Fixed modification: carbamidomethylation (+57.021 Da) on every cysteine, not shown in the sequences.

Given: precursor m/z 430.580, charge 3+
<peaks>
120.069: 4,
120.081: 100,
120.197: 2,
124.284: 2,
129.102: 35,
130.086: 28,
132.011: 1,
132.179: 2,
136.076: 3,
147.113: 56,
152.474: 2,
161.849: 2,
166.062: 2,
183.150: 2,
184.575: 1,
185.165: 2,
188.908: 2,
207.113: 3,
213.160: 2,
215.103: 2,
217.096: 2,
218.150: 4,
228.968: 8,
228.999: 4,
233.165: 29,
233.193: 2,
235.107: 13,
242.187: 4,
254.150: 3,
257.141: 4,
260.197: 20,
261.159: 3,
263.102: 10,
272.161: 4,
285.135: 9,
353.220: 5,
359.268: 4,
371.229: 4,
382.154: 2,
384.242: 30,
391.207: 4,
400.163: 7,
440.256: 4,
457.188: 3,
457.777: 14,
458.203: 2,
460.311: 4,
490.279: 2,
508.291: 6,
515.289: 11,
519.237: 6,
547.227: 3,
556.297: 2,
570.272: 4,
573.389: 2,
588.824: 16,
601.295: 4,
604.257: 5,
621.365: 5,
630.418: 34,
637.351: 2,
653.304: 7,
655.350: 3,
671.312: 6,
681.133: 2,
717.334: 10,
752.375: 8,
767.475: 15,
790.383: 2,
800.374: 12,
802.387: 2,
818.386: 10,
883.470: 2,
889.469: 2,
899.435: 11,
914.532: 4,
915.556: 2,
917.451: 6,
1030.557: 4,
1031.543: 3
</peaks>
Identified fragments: 120.081 = imm(F), 129.102 = y1-H2O, 130.086 = y1-NH3, 147.113 = y1, 185.165 = int VL-CO, 213.160 = int VL, 233.165 = a2, 235.107 = int FD-CO, 242.187 = y2-H2O, 254.150 = int GLT-H2O, 257.141 = int FH-CO, 260.197 = y2, 261.159 = b2, 263.102 = int FD, 272.161 = int GLT, 285.135 = int FH, 359.268 = y3, 371.229 = int GLTV, 384.242 = y7 2+, 400.163 = int DFH, 457.777 = y8 2+, 460.311 = y4, 515.289 = y9 2+, 547.227 = int FDFH, 588.824 = y10 2+, 630.418 = y6, 717.334 = b6, 767.475 = y7
Proposed sequence: LFDFHGLTVLK (99%)
Modifications: none
Molecular formula: C63H96N14O15
Monoisotopic mass: 1288.7180 Da
Intensity explained: 71%
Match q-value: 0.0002
Residues the ladder does not order: none

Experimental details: Sample details: organism: Metallosphaera javensis and Candidatus Micrarchaeota ARM-1; material: whole cells; treatment: co-culture with symbiont ARM-1. Proteins were cut into peptides with trypsin. Instrument = Orbitrap Exploris 480; fragmentation = HCD.